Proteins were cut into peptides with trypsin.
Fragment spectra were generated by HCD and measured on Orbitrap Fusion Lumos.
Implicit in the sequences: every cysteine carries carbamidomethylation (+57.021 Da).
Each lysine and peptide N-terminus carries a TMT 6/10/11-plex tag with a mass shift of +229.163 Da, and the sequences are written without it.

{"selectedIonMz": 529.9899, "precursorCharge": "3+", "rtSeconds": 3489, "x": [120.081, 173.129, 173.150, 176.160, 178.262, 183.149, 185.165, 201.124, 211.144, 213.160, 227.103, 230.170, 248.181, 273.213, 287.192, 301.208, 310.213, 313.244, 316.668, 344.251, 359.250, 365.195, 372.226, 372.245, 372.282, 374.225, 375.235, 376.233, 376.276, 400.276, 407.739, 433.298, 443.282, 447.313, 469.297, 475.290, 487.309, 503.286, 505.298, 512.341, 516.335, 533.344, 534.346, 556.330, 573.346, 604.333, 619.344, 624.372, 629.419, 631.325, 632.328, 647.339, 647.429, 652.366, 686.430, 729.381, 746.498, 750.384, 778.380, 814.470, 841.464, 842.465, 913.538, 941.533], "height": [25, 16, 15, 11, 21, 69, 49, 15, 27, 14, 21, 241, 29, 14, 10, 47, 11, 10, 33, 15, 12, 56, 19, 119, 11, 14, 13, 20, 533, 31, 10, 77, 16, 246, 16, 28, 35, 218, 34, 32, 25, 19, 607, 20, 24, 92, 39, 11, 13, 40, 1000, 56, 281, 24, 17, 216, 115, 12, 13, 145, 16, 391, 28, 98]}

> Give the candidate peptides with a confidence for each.
AAMEPIVISAK
ID confidence: 0.99

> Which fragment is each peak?
376.28: y1+, 447.31: y2+, 534.35: y3+, 647.43: y4+, 746.50: y5+, 301.21: b1+, 372.25: b2+, 503.29: b3+, 632.33: b4+, 729.38: b5+, 842.47: b6+, 941.53: b7+, 359.25: y1-NH3+, 516.34: y3-H2O+, 629.42: y4-H2O+, 273.21: a1+, 344.25: a2+, 475.29: a3+, 604.33: a4+, 814.47: a6+, 913.54: a7+, 173.13: int(IS-CO), 183.15: int(PI-CO), 185.17: int(IV-CO), 201.12: int(IS), 211.14: int(PI), 213.16: int(IV), 227.10: int(EP), 310.21: int(PIV), 230.17: intact tag

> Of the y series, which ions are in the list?
y1, y2, y3, y4 and y5.